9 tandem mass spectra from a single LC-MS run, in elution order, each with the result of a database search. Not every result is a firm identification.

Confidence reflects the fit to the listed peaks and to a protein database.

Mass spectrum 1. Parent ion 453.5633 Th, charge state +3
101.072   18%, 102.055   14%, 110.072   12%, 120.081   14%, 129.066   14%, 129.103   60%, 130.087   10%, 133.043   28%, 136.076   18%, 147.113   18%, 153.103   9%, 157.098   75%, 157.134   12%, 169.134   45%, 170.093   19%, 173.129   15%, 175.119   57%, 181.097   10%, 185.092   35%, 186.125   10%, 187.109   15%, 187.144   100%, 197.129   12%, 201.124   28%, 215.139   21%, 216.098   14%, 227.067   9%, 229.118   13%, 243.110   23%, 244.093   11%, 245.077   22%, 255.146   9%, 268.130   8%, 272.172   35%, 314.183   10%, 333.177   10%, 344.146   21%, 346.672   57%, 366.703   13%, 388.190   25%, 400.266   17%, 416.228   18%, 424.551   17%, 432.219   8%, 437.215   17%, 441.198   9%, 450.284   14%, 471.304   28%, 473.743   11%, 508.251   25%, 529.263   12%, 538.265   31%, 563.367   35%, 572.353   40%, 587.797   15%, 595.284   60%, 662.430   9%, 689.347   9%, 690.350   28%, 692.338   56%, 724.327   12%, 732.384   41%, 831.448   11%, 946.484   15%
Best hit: SPVEDVC[Carbamidomethyl]TAKPR
ID confidence: 99%
Precursor mass error: +1.5 ppm | Cleavages seen: 11 of 11 | Order not fixed by the main ion series: none
Peaks accounted for: imm. E (102.055) | imm. C(cam) (133.043) | a2 (157.098) | y1 (175.119) | b2 (185.092) | y2-NH3 (255.146) | y2 (272.172) | internal VED (344.146) | y3 (400.266) | y7(2+) (416.228) | y11(3+) (424.551) | internal PVED (441.198) | y4 (471.304) | y8(2+) (473.743) | y9-H2O(2+) (529.263) | y9(2+) (538.265) | y5 (572.353) | y10(2+) (587.797) | y6 (732.384) | y7 (831.448) | y8 (946.484)

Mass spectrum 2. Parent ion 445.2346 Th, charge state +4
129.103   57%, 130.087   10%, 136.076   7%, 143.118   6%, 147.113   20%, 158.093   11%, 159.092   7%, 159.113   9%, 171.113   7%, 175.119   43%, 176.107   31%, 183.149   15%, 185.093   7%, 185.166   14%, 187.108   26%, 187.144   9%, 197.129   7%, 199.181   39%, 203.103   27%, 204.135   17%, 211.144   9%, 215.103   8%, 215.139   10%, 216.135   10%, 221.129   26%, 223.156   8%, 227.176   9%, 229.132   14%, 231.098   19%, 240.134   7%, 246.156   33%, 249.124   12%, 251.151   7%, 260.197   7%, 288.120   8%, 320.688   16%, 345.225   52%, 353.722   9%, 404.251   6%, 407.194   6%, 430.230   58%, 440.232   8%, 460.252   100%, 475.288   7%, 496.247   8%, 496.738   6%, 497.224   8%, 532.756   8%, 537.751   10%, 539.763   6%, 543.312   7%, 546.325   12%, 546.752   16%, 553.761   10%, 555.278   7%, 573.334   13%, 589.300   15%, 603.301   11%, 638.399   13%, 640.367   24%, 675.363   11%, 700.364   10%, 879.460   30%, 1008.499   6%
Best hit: VSKEM[Oxidation]DRETLIDVAR
ID confidence: 99%
Precursor mass error: +3.0 ppm | Cleavages seen: 7 of 14 | Order not fixed by the main ion series: V1-S2, K3-T9
Peaks accounted for: y1-NH3 (158.093) | a2 (159.113) | y1 (175.119) | b2 (187.108) | y2-NH3 (229.132) | y2 (246.156) | y3 (345.225) | b11(3+) (440.232) | y4 (460.252) | b9-H2O(2+) (537.751) | b9(2+) (546.752) | y5 (573.334) | b10(2+) (603.301)

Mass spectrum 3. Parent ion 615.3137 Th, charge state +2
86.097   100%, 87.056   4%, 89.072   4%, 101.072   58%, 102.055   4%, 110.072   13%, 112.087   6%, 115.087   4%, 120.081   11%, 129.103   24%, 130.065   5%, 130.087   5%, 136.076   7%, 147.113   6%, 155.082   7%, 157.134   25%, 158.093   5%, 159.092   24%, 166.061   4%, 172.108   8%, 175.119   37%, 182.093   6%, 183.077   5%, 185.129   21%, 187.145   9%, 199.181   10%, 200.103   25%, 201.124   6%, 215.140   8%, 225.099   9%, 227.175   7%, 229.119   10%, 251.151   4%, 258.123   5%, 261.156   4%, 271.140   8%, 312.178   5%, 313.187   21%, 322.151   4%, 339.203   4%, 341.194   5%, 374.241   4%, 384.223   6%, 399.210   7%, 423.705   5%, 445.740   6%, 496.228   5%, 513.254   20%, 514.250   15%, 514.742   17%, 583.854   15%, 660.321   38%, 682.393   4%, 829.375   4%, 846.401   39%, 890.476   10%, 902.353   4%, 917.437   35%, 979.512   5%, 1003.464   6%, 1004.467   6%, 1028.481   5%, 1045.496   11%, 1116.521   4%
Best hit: LAQAWFNSHR
ID confidence: 99%
Precursor mass error: +2.2 ppm | Cleavages seen: 8 of 9 | Order not fixed by the main ion series: L1-A2
Peaks accounted for: imm. L/I (86.097) | imm. N (87.056) | imm. Q (101.072) | imm. H (110.072) | imm. R-NH3 (112.087) | imm. F (120.081) | a2 (157.134) | y1-NH3 (158.093) | imm. W (159.092) | internal AQ-CO (172.108) | y1 (175.119) | b2 (185.129) | internal AQ (200.103) | internal SH (225.099) | internal AW (258.123) | internal AQA (271.140) | y2 (312.178) | b3 (313.187) | y5-NH3(2+) (322.151) | b4 (384.223) | y3 (399.210) | y6(2+) (423.705) | y4-NH3 (496.228) | y4 (513.254) | y8-H2O(2+) (514.250) | y8-NH3(2+) (514.742) | y5 (660.321) | y6-NH3 (829.375) | y6 (846.401) | y7 (917.437) | y8 (1045.496)

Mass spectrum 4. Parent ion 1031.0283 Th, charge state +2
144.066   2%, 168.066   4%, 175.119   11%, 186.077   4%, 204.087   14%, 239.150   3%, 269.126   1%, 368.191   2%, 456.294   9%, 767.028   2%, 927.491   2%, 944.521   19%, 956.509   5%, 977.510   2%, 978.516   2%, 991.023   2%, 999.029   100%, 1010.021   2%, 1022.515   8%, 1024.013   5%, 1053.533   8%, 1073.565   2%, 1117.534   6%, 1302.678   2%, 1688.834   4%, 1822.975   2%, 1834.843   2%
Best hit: VREVM[Oxidation]QGATEPPSVFLER
ID confidence: 60%
Peaks accounted for: y1 (175.119) | b2-NH3 (239.150) | b3-NH3 (368.191) | y8-NH3 (927.491) | y8 (944.521) | prec-CH4SO(2+) (999.029) | prec-NH3(2+) (1022.515) | b10-CH4SO (1053.533) | y9 (1073.565) | b10 (1117.534) | y12 (1302.678)

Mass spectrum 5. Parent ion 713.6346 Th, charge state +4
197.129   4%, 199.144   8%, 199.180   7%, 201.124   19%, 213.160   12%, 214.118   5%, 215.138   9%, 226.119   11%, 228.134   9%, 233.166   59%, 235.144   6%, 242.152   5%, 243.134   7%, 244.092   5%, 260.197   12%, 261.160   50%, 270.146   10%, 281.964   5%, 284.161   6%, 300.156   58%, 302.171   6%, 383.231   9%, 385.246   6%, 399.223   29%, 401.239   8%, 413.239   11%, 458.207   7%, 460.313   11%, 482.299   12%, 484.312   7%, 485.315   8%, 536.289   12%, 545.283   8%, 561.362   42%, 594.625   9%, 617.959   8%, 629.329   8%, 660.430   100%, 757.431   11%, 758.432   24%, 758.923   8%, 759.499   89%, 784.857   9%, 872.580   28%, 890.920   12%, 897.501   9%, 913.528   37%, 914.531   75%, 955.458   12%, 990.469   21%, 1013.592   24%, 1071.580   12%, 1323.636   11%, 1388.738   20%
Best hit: LFLNEDDKPHNPM[Oxidation]VNAGAIVVTSLIK
ID confidence: 90%
Precursor mass error: +5.0 ppm | Cleavages seen: 10 of 25 | Order not fixed by the main ion series: L1-F2, L3-N11, P12-N15, G17-A18, S23-L24, I25-K26
Peaks accounted for: internal VV (199.144) | internal VT (201.124) | internal IV (213.160) | internal VN (214.118) | internal LN (228.134) | a2 (233.166) | internal GAI (242.152) | internal NE (244.092) | y2 (260.197) | b2 (261.160) | internal TSL-H2O (284.161) | internal TSL (302.171) | internal VTSL (401.239) | internal NPM[Oxidation]V (458.207) | y4 (460.313) | y5 (561.362) | b16(3+) (617.959) | y6 (660.430) | y7 (759.499) | y8 (872.580) | b15(2+) (890.920) | b18(2+) (990.469) | b11 (1323.636)

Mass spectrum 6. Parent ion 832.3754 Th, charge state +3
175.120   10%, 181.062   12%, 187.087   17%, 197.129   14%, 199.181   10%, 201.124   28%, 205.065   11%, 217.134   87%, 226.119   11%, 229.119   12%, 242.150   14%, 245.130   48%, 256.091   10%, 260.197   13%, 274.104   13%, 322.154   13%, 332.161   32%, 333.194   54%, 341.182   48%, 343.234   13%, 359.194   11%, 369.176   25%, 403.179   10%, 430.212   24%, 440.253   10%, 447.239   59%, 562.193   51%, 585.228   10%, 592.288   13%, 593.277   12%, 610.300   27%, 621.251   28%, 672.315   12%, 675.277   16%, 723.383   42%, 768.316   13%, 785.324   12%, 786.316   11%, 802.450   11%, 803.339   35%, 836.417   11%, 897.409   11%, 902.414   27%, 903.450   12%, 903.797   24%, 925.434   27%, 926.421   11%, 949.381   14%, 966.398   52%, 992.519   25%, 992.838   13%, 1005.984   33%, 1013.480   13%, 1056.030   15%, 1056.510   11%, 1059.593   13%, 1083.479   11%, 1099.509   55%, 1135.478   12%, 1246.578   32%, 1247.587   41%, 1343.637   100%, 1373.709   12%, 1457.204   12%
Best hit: M[Oxidation]GGDGQLQYWPFSSSDLYNWK
ID confidence: 99%
Precursor mass error: +5.8 ppm | Cleavages seen: 13 of 20 | Order not fixed by the main ion series: M1-G2, G3-Q6, S15-D16, W20-K21
Peaks accounted for: internal DL-CO (201.124) | b2 (205.065) | internal PF-CO (217.134) | internal DL (229.119) | internal QL (242.150) | internal PF (245.130) | internal PFS (332.161) | y2 (333.194) | y3-NH3 (430.212) | y3 (447.239) | b6 (562.193) | y4-H2O (592.288) | y4-NH3 (593.277) | y4 (610.300) | internal PFSSSD (621.251) | y11(2+) (672.315) | b7 (675.277) | y5 (723.383) | b8-H2O (785.324) | b8-NH3 (786.316) | b8 (803.339) | y14-NH3(2+) (902.414) | y7 (925.434) | b9-NH3 (949.381) | b9 (966.398) | y9 (1099.509) | y10 (1246.578) | y10+i (1247.587) | y11 (1343.637)

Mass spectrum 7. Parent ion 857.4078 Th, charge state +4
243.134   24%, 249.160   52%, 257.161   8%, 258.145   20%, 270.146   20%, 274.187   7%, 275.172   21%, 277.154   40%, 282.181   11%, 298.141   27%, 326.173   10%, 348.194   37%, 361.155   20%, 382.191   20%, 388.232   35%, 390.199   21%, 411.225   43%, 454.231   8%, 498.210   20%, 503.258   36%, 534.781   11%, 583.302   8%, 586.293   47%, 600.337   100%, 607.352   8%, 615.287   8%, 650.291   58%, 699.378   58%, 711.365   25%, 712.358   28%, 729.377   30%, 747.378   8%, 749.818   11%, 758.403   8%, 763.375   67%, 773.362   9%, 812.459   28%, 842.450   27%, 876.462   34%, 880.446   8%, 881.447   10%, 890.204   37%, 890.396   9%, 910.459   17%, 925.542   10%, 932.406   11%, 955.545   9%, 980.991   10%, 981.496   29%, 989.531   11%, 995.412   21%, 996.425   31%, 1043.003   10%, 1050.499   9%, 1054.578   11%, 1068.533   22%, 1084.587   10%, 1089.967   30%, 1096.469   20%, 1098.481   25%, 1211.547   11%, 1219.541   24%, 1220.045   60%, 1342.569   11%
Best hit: SQSSVFHGFFSMPETHC[Carbamidomethyl]QTLELLLM[Oxidation]DNVR
ID confidence: 90%
Precursor mass error: +5.2 ppm | Cleavages seen: 11 of 28 | Order not fixed by the main ion series: S1-H7, G8-S11, P13-T19, L20-E21, V28-R29
Peaks accounted for: y2-NH3 (257.161) | y2 (274.187) | y6(2+) (382.191) | y3 (388.232) | y4 (503.258) | y5-CH4SO (586.293) | y5 (650.291) | y6-CH4SO (699.378) | y6 (763.375) | b7 (773.362) | y7-CH4SO (812.459) | y7 (876.462) | y8-CH4SO (925.542) | y8 (989.531) | y17(2+) (1043.003) | b19-NH3(2+) (1089.967) | b19(2+) (1098.481) | b11 (1211.547) | b21(2+) (1219.541) | b21(2+)+i (1220.045) | b12 (1342.569)

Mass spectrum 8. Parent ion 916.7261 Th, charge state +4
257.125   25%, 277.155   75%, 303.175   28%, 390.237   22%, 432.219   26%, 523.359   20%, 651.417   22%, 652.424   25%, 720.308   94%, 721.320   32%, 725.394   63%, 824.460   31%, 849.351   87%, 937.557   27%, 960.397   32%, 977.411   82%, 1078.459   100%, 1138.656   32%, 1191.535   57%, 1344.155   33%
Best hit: LVAGQQQVLQQLEEEEPKLLAQLTQEC[Carbamidomethyl]QEQR
ID confidence: 90%
Precursor mass error: +4.9 ppm | Cleavages seen: 9 of 30 | Order not fixed by the main ion series: L1-Q7, L9-Q22, C27-Q28, Q30-R31
Peaks accounted for: internal QQ (257.125) | y2 (303.175) | y3 (432.219) | internal PKLLA (523.359) | internal PKLLAQ (651.417) | y5 (720.308) | b7 (725.394) | b8 (824.460) | y6 (849.351) | y7 (977.411) | y8 (1078.459) | y9 (1191.535)

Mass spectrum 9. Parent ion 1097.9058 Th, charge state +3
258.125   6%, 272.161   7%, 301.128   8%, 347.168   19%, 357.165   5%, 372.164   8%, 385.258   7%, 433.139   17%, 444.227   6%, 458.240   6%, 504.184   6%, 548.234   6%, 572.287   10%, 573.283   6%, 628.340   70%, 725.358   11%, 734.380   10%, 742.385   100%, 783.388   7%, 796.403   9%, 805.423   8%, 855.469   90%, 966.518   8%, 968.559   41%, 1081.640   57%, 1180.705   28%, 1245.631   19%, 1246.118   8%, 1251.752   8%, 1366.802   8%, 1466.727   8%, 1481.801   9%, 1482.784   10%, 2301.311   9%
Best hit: SIAWNPNPTIC[Carbamidomethyl]LVAAAMDDAVLLLNPALGDR
ID confidence: 90%
Precursor mass error: +5.0 ppm | Cleavages seen: 13 of 30 | Order not fixed by the main ion series: S1-A3, P6-N7, P8-M17, P26-L28, G29-R31
Peaks accounted for: internal AW (258.125) | b3 (272.161) | internal WN (301.128) | y3 (347.168) | internal AMDD (433.139) | internal C[Carbamidomethyl]LVA (444.227) | b4 (458.240) | b5 (572.287) | y6 (628.340) | y7-NH3 (725.358) | y7 (742.385) | b7 (783.388) | y8 (855.469) | y9 (968.559) | y10 (1081.640) | y11 (1180.705) | y12 (1251.752) | y14 (1481.801)

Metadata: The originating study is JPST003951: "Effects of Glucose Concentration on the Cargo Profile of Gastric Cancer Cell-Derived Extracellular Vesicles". Sample from Mus musculus. The study asks how glucose availability shapes the cargo of extracellular vesicles released by gastric cancer cells. GAN-KP mouse gastric cancer cells were cultured in normal glucose, high glucose or long-term high glucose (a model of chronic diabetes), and EVs from the conditioned media were profiled by proteomics and transcriptomics. Experimental condition: strain: GAN-KP gastric cancer cells; material: extracellular vesicles from conditioned medium. Protease: trypsin. Measurements were performed with Q Exactive as the instrument.